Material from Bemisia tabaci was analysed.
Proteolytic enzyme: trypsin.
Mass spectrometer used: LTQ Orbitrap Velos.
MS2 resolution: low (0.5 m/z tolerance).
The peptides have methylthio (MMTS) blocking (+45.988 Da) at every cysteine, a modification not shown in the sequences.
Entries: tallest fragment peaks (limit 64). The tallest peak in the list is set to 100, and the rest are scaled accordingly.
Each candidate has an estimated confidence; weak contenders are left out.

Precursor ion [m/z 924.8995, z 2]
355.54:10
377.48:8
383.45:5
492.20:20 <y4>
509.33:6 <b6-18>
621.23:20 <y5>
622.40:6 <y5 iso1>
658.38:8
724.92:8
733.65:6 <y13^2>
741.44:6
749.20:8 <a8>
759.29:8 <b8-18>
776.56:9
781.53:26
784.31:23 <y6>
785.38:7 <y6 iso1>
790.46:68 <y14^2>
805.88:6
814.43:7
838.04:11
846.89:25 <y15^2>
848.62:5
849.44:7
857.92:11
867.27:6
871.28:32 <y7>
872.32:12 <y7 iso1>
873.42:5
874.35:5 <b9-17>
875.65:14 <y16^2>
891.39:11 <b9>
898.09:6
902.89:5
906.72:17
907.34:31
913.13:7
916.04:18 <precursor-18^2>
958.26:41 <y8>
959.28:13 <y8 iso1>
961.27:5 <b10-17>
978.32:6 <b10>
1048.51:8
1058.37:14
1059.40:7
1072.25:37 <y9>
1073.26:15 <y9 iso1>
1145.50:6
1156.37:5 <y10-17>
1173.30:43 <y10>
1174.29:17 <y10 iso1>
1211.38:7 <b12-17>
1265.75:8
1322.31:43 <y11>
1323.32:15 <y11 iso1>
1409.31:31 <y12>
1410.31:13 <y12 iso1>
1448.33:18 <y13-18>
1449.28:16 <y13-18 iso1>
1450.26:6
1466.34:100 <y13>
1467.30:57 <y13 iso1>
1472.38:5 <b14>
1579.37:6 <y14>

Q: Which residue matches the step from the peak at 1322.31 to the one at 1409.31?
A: The residue mass of serine (S) is 87.03, which matches the gap of 87.00.

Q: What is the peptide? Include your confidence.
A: {"VGLIGSCTNSSYEDMAR": 0.99}

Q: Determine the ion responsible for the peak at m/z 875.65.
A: The identity of the m/z 875.65 peak is y16^2: the last 16 residues (GLIGSCTNSSYEDMAR), charge 2+.

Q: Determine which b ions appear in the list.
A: b9, b10 and b14.

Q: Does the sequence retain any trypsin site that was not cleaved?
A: Count: 0.

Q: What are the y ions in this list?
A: y4, y5, y6, y7, y8, y9, y10, y11, y12, y13, y14, y15 and y16.